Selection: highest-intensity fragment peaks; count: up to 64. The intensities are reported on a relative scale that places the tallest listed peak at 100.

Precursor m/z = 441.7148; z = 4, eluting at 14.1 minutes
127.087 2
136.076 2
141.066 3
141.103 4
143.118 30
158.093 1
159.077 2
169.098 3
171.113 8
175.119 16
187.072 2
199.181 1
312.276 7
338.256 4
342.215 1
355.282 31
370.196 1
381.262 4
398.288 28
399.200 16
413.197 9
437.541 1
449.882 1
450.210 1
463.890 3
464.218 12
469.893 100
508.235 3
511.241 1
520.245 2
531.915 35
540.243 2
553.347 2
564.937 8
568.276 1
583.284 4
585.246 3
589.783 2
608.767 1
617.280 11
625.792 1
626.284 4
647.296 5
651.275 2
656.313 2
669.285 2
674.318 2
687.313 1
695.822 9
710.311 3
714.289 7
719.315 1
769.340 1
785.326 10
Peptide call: AVADPDRVDRESYDR
Conf.: 0.99
Lower-ranked matches: none
Molecular formula: C72H114N24O28 | Calculated monoisotopic mass: 1762.8234 Da | Precursor error: +3.8 ppm | Intensity explained: 62% | Backbone bonds with an ion: 11 of 14 | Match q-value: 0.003 | Protein match: Hemerythrin-like domain-containing protein (NITINOP_0167, A0A0S4KLA6) | Position in protein: 30-44 | Taxon: Candidatus Nitrospira | Measured neutral mass: 1762.830 Da | Stretches of unproven order: V8-D9, S12-D14
Fragment assignments: 136.08 [Imm-Y] | 143.12 [a2] | 158.09 [y1-NH3] | 159.08 [internal AD-CO] | 171.11 [b2] | 175.12 [y1] | 187.07 [internal AD] | 399.20 [y9+++] | 413.20 [y6++] | 437.54 [y10+++] | 469.89 [y11+++] | 508.24 [y12+++] | 511.24 [y8-H2O++] | 520.25 [y8++] | 531.92 [y13+++] | 540.24 [y4] | 564.94 [y14+++] | 583.28 [internal PDRVD] | 589.78 [y9-NH3++] | 647.30 [y10-NH3++] | 651.28 [y5-H2O] | 669.29 [y5] | 695.82 [y11-NH3++]

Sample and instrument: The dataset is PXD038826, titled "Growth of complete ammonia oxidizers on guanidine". Sample origin: Candidatus Nitrospira inopinata. Proteins were proteolysed with trypsin. The mass spectrometer used was Q Exactive HF, with HCD as the fragmentation method.